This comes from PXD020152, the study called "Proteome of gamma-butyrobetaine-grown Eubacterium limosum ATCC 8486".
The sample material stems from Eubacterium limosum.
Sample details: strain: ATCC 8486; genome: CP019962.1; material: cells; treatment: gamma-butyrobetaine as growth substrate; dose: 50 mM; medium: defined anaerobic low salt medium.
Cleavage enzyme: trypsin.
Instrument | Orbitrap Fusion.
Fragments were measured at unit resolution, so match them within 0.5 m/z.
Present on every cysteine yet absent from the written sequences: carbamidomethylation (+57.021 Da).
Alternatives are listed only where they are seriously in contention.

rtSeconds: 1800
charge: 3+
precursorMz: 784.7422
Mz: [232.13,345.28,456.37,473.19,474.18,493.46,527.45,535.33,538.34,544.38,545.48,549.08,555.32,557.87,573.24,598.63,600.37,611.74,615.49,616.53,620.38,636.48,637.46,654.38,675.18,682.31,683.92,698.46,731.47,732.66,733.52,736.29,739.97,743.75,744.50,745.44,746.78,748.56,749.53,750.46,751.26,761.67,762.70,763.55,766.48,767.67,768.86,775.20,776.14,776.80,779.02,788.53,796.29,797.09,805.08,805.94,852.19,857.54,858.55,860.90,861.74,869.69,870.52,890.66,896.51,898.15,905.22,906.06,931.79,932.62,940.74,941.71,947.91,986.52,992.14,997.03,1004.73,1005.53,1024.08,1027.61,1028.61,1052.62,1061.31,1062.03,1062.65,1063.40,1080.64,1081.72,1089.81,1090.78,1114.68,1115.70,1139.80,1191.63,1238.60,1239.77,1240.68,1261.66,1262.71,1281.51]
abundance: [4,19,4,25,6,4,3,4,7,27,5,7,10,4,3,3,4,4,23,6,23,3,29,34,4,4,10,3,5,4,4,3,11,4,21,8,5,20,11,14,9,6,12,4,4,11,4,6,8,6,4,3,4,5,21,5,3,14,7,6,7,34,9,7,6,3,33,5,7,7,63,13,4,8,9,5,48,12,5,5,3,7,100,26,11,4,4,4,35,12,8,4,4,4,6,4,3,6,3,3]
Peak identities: 232.13 [y2 +GR] | 345.28 [y3 +L] | 473.19 [y4 +Q] | 544.38 [y5 +A] | 615.49 [y6 +A] | 744.50 [y7 +E] | 857.54 [y8 +L] | 986.52 [y9 +E] | 1114.68 [y10 +Q] | 557.87 [y10++] | 890.66 [y16++] | 1062.65 [y19++ +TEN] | 573.24 [b5] | 1238.60 [b11] | 683.92 [b12++ +Q] | 748.56 [b13++ +E] | 805.08 [b14++ +L] | 869.69 [b15++ +E] | 905.22 [b16++ +A] | 940.74 [b17++ +A] | 1004.73 [b18++ +Q] | 1061.31 [b19++ +L] | 1089.81 [b20++ +G] | 555.32 [b5-H2O] | 474.18 [y4 iso1] | 545.48 [y5 iso1] | 616.53 [y6 iso1] | 745.44 [y7 iso1] | 858.55 [y8 iso1] | 1115.70 [y10 iso1] | 1239.77 [b11 iso1]
Interpretation: DITENPKNLNVQELEAAQLGR
Conf.: 99%
Modifications: none | Theoretical neutral mass: 2351.2081 Da | Share of listed intensity explained: 56% | Cleavages seen: 12 of 20 | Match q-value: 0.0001 | Precursor neutral mass: 2351.205 Da